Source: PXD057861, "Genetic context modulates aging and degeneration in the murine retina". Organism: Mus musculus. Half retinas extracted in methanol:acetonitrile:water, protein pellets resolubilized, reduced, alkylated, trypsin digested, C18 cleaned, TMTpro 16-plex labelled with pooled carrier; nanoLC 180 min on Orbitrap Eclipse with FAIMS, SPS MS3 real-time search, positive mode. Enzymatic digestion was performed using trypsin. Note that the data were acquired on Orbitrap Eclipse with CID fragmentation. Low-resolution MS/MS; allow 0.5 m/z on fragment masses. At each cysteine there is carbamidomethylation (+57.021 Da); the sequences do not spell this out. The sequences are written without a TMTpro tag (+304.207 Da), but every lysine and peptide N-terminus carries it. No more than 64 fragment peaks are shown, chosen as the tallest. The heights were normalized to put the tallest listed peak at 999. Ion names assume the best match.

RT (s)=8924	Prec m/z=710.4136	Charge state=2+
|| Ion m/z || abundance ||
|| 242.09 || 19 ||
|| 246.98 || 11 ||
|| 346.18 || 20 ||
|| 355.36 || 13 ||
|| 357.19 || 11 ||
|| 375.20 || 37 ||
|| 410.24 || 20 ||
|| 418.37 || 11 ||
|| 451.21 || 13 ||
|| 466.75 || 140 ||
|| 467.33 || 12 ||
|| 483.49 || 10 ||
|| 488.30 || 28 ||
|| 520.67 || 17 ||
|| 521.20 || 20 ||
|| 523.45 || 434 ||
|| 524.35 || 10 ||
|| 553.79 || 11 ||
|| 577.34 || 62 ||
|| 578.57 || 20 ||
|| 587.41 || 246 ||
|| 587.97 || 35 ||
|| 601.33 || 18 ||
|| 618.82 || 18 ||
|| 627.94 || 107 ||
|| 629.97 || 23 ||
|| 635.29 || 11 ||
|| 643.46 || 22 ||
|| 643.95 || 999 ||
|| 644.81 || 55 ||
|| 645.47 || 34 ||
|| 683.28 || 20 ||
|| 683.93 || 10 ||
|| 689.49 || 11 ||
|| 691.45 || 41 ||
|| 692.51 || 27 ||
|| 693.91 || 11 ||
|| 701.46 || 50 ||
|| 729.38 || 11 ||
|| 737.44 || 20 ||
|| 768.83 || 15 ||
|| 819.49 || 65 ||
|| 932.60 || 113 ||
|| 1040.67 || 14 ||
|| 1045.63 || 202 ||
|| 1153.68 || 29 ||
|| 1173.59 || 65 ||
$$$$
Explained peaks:
375.20: y3
488.30: y4
691.45: b3
701.46: p-H2O++
819.49: b4
932.60: b5
1045.63: b6
1173.59: b7
Candidate: CILQLLQID, 99%
Modified residues: only the fixed ones
Molecular formula: C57[13C]7H111N13[15N]2O18S
Calculated monoisotopic mass: 1418.8128 Da
Intensity explained: 19%
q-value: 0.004
Source protein: Branched-chain-amino-acid aminotransferase, cytosolic (Bcat1, P24288)
Position in protein: 140-148
Specificity: one end was not made by the enzyme
Order taken from the database: C1-L3, I8-D9